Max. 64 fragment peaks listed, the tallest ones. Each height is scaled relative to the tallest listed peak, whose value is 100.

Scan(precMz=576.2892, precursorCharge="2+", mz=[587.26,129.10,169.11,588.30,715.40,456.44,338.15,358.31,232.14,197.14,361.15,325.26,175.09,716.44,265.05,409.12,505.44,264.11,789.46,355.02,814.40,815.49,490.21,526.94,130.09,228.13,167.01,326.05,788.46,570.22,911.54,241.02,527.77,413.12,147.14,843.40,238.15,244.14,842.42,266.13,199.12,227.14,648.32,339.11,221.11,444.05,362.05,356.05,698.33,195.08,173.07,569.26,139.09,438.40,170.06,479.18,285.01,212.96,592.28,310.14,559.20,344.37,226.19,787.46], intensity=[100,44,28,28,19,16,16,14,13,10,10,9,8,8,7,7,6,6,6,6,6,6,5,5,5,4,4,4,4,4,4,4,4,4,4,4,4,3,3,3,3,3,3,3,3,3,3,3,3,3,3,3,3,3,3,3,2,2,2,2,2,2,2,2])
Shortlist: {"(-17.03)-QEPVKPEEGR": "99%"}
PTMs: ammonia loss on the N-terminus
Formula: C49H78N14O18
Explained intensity: 53%
Bonds covered: 8 of 9
Measured neutral mass: 1150.564 Da
Order not fixed by the main ion series: Q1-E2
Fragment annotation:
  175.09 y1
  232.14 y2
  361.15 y3
  490.21 y4
  587.26 y5
  715.40 y6
  358.31 y6++
  814.40 y7
  911.54 y8
  456.44 y8++
  241.02 b2
  338.15 b3
  569.26 y5-H2O
  570.22 y5-NH3
  698.33 y6-NH3
  310.14 a3
  409.12 a4
  362.05 y3 iso1
  588.30 y5 iso1
  716.44 y6 iso1

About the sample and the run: In terms of species, the sample is from Mus musculus. Mass spectrometer used: Orbitrap Fusion Lumos. Low-resolution MS/MS; allow 0.5 m/z on fragment masses.